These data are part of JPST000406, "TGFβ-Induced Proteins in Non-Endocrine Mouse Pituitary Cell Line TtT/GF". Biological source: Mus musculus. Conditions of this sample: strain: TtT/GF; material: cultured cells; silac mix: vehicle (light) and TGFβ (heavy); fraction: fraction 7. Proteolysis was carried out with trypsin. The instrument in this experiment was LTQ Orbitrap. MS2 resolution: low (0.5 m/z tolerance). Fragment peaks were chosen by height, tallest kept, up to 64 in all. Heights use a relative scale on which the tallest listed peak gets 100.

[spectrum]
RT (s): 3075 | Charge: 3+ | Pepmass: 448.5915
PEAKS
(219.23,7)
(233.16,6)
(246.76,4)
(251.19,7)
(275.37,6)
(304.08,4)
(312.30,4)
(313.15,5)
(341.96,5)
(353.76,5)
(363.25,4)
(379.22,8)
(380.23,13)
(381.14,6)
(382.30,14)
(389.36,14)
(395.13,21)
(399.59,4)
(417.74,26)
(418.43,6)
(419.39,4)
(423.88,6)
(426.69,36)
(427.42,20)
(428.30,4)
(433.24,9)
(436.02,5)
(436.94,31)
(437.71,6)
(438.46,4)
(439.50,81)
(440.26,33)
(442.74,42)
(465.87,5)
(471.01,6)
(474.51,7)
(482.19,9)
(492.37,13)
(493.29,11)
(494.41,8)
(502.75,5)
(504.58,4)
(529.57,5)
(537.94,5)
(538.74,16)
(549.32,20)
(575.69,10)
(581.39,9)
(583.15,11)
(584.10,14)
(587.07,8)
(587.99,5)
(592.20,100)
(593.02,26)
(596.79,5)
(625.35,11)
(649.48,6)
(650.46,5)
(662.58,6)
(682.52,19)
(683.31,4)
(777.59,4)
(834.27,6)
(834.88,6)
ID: HLAGLGLTEAIDK(+6.02)
Est. probability: 0.98
Alternative assignments: n/a
Mods: a heavy SILAC label on K13
Chemical formula: C53[13C]6H100N16O19
Calculated mass: 1342.7552 Da
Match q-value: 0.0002
Protein's organism: Mus musculus
Neutral mass: 1342.753 Da
Residues the ladder does not order: H1-G4, E9-A10, I11-K13
Ion assignments: 233.16 -> b2-H2O+, 275.37 -> b6++, 363.25 -> y3-H2O+, 379.22 -> b4+, 382.30 -> b8++, 389.36 -> y7-H2O++, 426.69 -> y8++, 442.74 -> prec-H2O+++, 482.19 -> b10++, 492.37 -> b5+, 549.32 -> b6+, 581.39 -> y5+, 662.58 -> b7+, 682.52 -> y6+